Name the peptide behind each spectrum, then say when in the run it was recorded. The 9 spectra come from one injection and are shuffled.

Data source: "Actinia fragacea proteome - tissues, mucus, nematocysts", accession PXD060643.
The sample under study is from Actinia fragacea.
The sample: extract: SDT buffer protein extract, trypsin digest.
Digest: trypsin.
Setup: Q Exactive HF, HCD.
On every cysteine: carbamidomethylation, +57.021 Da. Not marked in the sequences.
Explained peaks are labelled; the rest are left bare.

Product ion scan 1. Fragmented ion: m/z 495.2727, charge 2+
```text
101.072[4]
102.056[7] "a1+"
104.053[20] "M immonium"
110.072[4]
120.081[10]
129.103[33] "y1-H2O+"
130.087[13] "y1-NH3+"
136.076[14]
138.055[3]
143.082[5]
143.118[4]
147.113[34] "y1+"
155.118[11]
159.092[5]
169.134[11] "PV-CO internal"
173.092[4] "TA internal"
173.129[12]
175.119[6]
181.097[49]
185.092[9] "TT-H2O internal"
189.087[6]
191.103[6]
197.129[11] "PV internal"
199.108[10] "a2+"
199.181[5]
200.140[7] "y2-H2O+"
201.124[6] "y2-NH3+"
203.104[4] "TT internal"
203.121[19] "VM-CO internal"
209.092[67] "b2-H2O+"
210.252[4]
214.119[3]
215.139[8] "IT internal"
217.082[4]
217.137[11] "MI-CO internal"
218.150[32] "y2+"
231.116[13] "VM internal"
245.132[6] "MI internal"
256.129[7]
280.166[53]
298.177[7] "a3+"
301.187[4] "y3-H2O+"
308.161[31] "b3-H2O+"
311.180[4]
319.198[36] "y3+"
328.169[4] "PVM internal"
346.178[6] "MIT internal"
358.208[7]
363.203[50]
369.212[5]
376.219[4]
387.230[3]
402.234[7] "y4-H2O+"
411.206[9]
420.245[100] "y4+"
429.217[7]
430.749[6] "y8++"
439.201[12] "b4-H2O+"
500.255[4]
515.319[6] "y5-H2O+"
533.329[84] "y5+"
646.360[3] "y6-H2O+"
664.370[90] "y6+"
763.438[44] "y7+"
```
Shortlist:
* EPVMITTAK [99%]
tR = 25.1 min

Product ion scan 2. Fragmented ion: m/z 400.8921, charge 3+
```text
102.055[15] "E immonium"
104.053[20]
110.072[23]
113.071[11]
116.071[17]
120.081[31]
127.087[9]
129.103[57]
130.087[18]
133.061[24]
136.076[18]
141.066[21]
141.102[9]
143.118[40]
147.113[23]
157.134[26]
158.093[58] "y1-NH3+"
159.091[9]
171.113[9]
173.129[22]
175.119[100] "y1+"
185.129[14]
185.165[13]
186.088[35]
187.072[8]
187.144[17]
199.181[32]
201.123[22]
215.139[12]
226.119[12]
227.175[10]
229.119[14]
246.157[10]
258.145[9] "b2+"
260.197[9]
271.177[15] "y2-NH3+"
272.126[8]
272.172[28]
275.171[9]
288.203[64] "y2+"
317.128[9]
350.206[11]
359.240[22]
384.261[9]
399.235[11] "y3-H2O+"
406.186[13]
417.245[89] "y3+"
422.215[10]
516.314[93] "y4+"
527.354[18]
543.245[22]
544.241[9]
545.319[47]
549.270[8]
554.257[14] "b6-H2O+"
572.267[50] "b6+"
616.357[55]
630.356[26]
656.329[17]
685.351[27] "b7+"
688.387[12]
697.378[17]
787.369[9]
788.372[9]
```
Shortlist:
* KEAGEGLVELR [99%]
tR = 25.9 min

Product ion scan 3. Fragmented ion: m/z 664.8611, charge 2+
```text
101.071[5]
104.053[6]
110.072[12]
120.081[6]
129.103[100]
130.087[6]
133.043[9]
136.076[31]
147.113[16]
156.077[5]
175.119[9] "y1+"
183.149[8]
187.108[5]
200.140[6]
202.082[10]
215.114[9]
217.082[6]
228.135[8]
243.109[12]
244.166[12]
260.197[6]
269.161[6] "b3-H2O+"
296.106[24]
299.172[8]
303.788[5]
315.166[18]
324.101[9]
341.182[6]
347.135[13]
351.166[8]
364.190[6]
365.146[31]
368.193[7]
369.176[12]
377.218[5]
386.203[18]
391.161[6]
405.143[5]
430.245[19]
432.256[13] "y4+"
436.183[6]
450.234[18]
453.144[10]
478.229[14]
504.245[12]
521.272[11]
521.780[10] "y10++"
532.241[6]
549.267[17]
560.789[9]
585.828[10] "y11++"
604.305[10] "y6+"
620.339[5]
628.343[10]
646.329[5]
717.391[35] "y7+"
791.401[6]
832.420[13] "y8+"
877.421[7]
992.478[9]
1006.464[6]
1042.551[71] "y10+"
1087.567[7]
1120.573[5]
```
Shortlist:
* GTKPLDLGN[Deamidated]GVTR [98%]
tR = 27.5 min

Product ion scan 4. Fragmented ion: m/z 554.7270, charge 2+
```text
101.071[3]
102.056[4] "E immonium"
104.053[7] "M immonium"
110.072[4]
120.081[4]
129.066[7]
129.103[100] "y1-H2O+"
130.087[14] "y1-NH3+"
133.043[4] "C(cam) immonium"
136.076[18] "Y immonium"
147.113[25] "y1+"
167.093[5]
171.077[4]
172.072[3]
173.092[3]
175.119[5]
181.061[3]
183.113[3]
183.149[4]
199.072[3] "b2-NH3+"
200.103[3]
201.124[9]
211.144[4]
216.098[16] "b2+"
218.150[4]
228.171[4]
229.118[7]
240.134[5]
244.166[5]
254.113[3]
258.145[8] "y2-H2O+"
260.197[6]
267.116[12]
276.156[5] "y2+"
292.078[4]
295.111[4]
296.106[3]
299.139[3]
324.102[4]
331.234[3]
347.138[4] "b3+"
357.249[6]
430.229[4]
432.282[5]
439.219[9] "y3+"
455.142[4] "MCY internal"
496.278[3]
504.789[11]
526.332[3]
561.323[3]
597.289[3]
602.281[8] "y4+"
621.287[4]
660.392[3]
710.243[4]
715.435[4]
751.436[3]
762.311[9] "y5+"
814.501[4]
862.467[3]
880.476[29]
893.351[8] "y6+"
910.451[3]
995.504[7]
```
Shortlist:
* TNMCYYEK [99%]
tR = 19.5 min

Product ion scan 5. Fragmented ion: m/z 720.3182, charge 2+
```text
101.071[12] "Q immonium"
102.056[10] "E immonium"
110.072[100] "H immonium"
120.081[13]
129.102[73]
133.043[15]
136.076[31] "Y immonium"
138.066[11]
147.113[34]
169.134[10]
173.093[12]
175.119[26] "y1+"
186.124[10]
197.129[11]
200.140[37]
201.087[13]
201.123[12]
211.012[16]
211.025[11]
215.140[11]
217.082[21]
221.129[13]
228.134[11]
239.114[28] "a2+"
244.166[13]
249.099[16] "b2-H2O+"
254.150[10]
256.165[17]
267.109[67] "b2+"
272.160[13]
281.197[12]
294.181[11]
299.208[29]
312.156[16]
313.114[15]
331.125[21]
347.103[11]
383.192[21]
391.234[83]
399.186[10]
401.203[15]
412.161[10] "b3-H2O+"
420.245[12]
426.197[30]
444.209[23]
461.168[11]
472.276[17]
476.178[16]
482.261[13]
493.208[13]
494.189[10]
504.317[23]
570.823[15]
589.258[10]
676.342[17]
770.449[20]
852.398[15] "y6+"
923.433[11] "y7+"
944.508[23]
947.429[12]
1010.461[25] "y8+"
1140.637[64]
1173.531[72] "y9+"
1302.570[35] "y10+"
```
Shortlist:
* HEYSAYWEQAR [99%]
tR = 28.4 min

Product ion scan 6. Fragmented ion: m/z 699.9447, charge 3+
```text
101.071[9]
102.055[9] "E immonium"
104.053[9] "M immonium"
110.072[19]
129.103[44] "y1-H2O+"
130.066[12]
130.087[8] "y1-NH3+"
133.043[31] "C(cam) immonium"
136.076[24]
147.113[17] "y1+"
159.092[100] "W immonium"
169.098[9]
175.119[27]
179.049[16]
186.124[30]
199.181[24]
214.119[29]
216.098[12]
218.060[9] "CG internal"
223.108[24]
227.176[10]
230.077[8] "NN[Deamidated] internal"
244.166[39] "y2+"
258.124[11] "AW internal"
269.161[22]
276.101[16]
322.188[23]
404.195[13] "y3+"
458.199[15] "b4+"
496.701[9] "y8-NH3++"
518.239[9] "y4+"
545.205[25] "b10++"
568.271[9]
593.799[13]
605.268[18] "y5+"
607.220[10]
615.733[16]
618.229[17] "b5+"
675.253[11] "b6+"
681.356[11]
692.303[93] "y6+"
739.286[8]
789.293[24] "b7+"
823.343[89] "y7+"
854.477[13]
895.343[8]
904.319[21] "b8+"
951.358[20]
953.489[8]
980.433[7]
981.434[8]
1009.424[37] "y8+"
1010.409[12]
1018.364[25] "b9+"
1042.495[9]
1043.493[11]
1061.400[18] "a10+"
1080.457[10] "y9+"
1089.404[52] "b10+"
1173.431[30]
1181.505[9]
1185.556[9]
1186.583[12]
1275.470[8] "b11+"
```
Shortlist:
* DRGECGNN[Deamidated]NAWMSSNCPK [95%]
tR = 26.2 min

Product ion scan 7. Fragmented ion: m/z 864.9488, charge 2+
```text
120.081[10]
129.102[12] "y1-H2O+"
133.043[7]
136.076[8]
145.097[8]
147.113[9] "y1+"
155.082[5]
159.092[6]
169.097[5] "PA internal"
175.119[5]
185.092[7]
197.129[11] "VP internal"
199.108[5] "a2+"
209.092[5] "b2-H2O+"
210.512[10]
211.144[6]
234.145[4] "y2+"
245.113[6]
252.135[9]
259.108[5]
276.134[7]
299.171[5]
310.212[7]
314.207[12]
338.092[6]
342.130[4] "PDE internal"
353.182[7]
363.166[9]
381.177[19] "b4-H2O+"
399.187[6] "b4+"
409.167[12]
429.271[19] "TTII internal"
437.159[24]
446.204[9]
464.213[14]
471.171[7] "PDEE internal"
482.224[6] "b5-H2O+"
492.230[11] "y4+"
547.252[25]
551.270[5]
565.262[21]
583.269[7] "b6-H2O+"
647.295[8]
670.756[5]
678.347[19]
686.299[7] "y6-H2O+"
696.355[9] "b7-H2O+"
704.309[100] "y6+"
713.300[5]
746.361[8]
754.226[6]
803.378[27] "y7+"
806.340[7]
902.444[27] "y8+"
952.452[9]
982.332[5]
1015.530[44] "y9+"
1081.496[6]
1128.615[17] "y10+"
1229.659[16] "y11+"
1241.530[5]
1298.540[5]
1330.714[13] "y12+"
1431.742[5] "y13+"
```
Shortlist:
* EPATTTIIVVPDEESK [99%]
tR = 48.6 min

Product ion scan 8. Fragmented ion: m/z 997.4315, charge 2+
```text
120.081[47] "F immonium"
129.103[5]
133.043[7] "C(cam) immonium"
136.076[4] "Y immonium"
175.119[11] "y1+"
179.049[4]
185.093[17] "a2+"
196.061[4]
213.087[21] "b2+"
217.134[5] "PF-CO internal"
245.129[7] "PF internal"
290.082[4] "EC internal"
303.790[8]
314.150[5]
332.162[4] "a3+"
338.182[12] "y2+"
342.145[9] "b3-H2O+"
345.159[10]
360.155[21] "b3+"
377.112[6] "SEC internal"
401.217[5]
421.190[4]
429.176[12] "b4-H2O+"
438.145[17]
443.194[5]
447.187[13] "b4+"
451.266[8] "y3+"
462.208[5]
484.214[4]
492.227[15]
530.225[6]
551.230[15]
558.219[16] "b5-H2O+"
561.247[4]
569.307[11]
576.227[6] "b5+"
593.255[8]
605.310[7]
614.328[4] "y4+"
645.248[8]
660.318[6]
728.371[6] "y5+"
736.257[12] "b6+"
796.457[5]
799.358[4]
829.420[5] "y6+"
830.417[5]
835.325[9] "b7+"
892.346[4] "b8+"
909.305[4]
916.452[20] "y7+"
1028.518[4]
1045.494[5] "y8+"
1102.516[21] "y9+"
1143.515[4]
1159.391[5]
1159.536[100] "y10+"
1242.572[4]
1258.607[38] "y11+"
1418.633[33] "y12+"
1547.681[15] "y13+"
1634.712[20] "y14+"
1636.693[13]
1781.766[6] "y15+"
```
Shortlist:
* DPFSECVGGESTNYIYR [99%]
tR = 56.8 min

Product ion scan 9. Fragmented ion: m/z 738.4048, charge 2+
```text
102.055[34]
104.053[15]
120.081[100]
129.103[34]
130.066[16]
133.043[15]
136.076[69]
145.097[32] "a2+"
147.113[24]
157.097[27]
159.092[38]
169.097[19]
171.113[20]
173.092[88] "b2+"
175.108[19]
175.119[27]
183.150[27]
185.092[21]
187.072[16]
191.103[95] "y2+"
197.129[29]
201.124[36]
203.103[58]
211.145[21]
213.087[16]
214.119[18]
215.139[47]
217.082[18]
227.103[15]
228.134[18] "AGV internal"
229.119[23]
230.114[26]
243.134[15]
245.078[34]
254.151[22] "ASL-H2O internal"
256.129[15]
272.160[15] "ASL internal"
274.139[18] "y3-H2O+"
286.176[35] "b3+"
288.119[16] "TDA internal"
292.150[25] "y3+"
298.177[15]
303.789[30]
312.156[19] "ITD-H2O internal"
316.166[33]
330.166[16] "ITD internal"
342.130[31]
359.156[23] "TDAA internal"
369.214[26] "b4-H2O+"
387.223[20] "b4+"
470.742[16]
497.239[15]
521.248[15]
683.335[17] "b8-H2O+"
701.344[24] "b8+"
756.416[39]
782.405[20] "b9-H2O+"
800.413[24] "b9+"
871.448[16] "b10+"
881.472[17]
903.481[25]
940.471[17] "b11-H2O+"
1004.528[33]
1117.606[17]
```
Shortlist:
* TAITDAAGVASLLTTA [99%]
tR = 76.1 min